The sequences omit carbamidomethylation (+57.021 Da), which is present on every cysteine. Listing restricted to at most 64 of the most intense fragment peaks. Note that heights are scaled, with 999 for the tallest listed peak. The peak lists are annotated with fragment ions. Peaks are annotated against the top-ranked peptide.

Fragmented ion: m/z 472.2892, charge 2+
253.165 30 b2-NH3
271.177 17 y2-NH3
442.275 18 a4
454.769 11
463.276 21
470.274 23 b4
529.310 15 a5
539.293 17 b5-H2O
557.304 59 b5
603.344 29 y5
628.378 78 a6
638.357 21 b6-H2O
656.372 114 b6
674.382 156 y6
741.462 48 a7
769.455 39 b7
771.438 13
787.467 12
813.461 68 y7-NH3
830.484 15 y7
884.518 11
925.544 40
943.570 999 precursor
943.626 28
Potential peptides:
* LRAESVIR 99%
Modified residues: none
Formula: C40H74N14O12
Error: +2.9 ppm
Backbone bonds with an ion: 7 of 7
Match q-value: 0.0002
Protein's organism: Caulobacter vibrioides
Neutral mass: 942.564 Da
Order taken from the database: none

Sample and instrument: The sample originates from Caulobacter vibrioides NA1000. Recorded for this sample: strain: NA1000; material: whole cells. Enzymatic digestion was performed using trypsin. Instrument: timsTOF Pro.